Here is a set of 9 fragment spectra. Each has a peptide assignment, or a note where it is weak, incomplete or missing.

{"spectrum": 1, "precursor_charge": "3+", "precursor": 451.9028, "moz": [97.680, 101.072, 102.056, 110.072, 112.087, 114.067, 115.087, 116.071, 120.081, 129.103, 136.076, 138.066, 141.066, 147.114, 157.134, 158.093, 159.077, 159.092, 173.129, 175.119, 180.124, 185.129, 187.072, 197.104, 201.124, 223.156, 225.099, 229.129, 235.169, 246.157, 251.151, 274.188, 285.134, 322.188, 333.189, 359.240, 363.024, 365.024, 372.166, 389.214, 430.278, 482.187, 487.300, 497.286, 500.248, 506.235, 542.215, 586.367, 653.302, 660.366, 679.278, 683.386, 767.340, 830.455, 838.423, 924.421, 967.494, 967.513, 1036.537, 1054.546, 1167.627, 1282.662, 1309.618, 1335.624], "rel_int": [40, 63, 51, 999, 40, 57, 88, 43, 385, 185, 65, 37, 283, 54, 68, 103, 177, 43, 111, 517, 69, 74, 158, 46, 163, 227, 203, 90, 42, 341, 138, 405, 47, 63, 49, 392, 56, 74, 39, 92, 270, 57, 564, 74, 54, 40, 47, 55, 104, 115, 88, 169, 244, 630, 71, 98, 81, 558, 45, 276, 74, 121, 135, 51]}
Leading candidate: ADLSHFN(-nh3)VGAIAR (fair, 75%)
Assigned peaks:
  175.119 y1
  246.157 y2
  359.240 y3
  180.124 y3²⁺
  430.278 y4
  487.300 y5
  586.367 y6
  683.386 y7
  830.455 y8
  967.513 y9
  1054.546 y10
  1167.627 y11
  1282.662 y12
  187.072 b2
  924.421 b9
  158.093 y1-NH3
  229.129 y2-NH3
  1036.537 y10-H2O
  506.235 b5-H2O
  653.302 b6-H2O
  159.077 a2
  157.134 AI-CO internal
  173.129 LS-CO internal
  185.129 AI internal
  197.104 SH-CO internal
  201.124 LS internal
  225.099 SH internal
  285.134 HF internal
  372.166 SHF internal
  110.072 immonium H
  112.087 immonium R-NH3
  120.081 immonium F

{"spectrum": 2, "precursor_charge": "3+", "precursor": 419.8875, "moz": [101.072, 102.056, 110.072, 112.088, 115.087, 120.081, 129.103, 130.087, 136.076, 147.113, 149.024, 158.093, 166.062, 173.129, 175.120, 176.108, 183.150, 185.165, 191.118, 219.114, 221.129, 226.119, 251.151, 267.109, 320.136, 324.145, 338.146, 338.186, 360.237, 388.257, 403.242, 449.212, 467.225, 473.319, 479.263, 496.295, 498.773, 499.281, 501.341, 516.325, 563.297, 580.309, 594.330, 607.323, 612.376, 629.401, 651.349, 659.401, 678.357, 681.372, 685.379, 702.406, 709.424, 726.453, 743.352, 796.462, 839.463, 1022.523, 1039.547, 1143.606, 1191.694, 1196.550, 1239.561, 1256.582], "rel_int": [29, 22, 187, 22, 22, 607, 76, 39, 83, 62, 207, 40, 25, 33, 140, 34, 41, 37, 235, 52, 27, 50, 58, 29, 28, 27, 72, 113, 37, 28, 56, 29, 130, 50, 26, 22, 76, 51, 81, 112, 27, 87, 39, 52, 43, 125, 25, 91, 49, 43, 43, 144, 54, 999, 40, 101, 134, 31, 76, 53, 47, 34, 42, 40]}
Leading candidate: AFAEHWLGK(carb)R (good, 85%)
Assigned peaks:
  175.120 y1
  403.242 y3
  516.325 y4
  702.406 y5
  839.463 y6
  1039.547 y8
  219.114 b2
  158.093 y1-NH3
  685.379 y5-NH3
  1022.523 y8-NH3
  191.118 a2
  320.136 AEH-H2O internal
  338.146 AEH internal
  102.056 immonium E
  110.072 immonium H
  112.088 immonium R-NH3
  120.081 immonium F

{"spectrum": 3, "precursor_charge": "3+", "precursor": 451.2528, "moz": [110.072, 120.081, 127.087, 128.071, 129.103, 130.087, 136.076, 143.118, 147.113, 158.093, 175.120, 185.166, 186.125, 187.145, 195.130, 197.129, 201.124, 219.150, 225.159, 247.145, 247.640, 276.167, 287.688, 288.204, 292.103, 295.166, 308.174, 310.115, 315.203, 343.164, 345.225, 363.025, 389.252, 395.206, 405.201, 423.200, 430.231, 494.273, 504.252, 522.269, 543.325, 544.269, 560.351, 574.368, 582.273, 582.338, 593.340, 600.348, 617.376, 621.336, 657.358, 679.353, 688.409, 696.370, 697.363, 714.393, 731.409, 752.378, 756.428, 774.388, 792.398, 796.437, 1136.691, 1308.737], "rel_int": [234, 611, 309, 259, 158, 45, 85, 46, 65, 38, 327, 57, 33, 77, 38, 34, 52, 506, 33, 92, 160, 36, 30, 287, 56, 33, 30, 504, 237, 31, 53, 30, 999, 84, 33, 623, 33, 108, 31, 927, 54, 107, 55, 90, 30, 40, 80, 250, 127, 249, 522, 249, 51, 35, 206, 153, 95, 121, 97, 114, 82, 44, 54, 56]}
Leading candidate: DGHLVVNGK(carb)TIR (good, 90%)
Assigned peaks:
  175.120 y1
  288.204 y2
  389.252 y3
  195.130 y3²⁺
  560.351 y4
  617.376 y5
  310.115 b3
  423.200 b4
  522.269 b5
  621.336 b6
  792.398 b8
  158.093 y1-NH3
  186.125 y3-H2O²⁺
  543.325 y4-NH3
  600.348 y5-NH3
  714.393 y6-NH3
  292.103 b3-H2O
  774.388 b8-H2O
  395.206 a4
  494.273 a5
  593.340 a6
  308.174 GHL internal
  110.072 immonium H

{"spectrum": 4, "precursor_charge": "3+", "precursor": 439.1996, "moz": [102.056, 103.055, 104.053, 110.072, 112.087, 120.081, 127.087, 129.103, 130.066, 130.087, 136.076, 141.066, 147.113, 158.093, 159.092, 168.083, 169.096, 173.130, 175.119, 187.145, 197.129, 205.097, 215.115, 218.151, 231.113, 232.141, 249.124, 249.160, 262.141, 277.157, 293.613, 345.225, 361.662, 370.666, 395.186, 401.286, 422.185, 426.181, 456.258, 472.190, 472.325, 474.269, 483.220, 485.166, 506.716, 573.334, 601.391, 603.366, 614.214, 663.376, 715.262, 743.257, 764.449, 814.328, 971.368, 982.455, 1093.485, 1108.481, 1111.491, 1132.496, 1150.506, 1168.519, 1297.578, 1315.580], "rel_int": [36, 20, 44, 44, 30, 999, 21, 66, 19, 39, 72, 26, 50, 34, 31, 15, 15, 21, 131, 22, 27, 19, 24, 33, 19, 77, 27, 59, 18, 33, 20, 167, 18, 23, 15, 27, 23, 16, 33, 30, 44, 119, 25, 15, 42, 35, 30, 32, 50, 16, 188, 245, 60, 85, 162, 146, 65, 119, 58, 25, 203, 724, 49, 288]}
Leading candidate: FGEIEEVELGR with a calcium ion in place of two protons (+37.947 Da) (unlocalised) (good, 90%)
Assigned peaks:
  175.119 y1
  232.141 y2
  345.225 y3
  474.269 y4
  573.334 y5
  370.666 y6²⁺
  982.455 y8
  1111.491 y9
  1168.519 y10
  205.097 b2
  743.257 b6
  971.368 b8
  158.093 y1-NH3
  215.115 y2-NH3
  456.258 y4-H2O
  361.662 y6-H2O²⁺
  426.181 y7-H2O²⁺
  483.220 y8-NH3²⁺
  1093.485 y9-H2O
  1150.506 y10-H2O
  715.262 a6
  1315.580 precursor
  102.056 immonium E
  112.087 immonium R-NH3
  120.081 immonium F

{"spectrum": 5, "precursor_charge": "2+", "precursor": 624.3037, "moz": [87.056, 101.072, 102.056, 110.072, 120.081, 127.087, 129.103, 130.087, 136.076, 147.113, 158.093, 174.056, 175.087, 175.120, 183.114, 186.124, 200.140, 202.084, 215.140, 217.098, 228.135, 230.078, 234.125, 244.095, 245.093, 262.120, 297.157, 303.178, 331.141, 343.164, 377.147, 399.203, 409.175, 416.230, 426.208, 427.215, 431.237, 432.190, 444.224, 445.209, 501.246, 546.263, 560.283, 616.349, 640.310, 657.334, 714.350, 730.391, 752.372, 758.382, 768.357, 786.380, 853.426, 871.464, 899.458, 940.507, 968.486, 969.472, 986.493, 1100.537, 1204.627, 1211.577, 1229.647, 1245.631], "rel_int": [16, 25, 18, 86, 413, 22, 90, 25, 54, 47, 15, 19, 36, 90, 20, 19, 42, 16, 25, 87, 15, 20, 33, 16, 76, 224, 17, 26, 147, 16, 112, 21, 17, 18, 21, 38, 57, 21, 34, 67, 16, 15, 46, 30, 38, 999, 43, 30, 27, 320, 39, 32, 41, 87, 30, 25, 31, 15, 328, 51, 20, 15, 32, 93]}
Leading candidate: FNS(fo)LTPEQQR (tentative, 45%); FNSLT(fo)PEQQR (tentative, 40%)
These differ only in where the modification sits.
Assigned peaks (best match):
  175.120 y1
  303.178 y2
  431.237 y3
  560.283 y4
  657.334 y5
  758.382 y6
  871.464 y7
  986.493 y8
  1100.537 y9
  262.120 b2
  377.147 b3
  158.093 y1-NH3
  640.310 y5-NH3
  968.486 y8-H2O
  969.472 y8-NH3
  245.093 b2-NH3
  234.125 a2
  202.084 NS(fo)-CO internal
  215.140 LT internal
  230.078 NS(fo) internal
  343.164 NS(fo)L internal
  87.056 immonium N
  101.072 immonium Q
  102.056 immonium E
  120.081 immonium F

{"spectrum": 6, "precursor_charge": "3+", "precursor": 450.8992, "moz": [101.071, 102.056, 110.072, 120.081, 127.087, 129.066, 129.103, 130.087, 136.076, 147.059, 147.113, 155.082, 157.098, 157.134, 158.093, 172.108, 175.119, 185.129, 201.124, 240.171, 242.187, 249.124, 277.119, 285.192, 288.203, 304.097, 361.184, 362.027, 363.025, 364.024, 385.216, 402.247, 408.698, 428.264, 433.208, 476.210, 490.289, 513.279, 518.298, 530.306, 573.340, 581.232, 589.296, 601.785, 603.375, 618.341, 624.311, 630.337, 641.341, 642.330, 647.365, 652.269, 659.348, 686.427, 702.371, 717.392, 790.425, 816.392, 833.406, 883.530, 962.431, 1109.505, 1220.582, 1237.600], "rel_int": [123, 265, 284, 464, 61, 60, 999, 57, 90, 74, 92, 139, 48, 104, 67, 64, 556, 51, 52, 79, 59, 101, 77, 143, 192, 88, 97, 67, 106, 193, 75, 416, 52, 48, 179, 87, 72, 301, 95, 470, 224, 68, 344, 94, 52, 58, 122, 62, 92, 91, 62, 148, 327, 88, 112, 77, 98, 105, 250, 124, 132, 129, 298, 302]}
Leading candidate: unknown

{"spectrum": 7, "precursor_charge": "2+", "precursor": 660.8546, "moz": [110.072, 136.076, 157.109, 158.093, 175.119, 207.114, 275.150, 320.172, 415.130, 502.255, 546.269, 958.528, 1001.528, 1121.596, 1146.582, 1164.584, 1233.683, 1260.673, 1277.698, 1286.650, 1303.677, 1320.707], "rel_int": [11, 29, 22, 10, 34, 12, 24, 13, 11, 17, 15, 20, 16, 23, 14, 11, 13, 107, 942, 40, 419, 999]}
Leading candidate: RYPEGTK(carb)LTGR (speculative, 35%)
Assigned peaks:
  175.119 y1
  1001.528 y9
  1164.584 y10
  320.172 b2
  546.269 b4
  1146.582 b10
  157.109 y1-H2O
  158.093 y1-NH3
  136.076 immonium Y

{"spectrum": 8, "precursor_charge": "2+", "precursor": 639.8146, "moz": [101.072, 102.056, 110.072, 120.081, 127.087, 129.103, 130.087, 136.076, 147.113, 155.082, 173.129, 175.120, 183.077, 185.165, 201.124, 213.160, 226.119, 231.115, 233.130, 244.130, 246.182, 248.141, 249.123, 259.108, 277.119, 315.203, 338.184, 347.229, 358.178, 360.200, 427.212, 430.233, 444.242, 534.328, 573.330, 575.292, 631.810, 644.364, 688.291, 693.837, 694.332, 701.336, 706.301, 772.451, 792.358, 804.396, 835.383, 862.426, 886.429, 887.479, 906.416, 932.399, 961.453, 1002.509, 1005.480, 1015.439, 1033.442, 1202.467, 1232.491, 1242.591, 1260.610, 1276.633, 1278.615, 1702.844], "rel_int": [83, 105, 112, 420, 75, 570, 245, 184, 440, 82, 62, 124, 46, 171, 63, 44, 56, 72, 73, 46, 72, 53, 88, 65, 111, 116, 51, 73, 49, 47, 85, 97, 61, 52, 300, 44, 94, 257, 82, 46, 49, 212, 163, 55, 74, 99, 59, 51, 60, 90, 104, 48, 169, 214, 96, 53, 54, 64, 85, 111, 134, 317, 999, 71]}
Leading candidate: T(fo)FDDKAPETVK (tentative, 45%); (fo)-TFDDKAPETVK (tentative, 45%)
These differ only in where the modification sits.
Assigned peaks (best match):
  147.113 y1
  246.182 y2
  347.229 y3
  573.330 y5
  644.364 y6
  772.451 y7
  887.479 y8
  444.242 y8²⁺
  1002.509 y9
  575.292 y10²⁺
  277.119 b2
  706.301 b6
  932.399 b8
  1033.442 b9
  129.103 y1-H2O
  130.087 y1-NH3
  259.108 b2-H2O
  688.291 b6-H2O
  1015.439 b9-H2O
  102.056 a1
  249.123 a2
  1278.615 precursor
  120.081 immonium F

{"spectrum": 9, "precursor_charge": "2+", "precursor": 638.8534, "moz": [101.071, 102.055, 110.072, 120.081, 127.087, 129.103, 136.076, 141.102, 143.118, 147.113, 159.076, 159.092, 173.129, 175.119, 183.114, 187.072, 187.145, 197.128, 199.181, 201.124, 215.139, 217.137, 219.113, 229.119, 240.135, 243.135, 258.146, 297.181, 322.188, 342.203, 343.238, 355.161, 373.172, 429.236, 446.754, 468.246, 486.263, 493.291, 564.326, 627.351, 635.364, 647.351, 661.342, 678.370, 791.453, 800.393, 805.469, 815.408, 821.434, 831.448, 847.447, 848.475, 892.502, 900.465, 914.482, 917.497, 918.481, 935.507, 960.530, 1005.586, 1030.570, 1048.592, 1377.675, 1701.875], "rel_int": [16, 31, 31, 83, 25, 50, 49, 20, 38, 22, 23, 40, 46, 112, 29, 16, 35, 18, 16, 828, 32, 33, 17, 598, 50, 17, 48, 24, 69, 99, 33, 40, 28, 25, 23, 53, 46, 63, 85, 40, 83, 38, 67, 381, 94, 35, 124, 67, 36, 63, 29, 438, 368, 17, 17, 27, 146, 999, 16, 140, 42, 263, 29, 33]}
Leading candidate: DIISGINAK(carb)FR (good, 90%)
Assigned peaks:
  175.119 y1
  322.188 y2
  493.291 y3
  564.326 y4
  678.370 y5
  791.453 y6
  848.475 y7
  935.507 y8
  1048.592 y9
  229.119 b2
  342.203 b3
  429.236 b4
  661.342 y5-NH3
  831.448 y7-NH3
  917.497 y8-H2O
  918.481 y8-NH3
  468.246 b5-H2O
  201.124 a2
  240.135 ISG-H2O internal
  258.146 ISG internal
  120.081 immonium F

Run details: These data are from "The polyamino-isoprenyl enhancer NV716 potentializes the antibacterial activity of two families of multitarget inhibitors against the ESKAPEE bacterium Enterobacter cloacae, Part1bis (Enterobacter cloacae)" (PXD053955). The specimen is from Enterobacter cloacae. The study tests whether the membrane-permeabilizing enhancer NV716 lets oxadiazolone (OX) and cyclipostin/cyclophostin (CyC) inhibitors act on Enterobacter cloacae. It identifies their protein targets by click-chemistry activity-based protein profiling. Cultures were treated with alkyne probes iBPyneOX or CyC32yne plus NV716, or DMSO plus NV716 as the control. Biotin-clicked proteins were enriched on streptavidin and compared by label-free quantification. Proteolytic enzyme: trypsin. MS instrument: Q Exactive Plus. Fragment m/z values are singly charged equivalents where a charge could be assigned, and as recorded otherwise.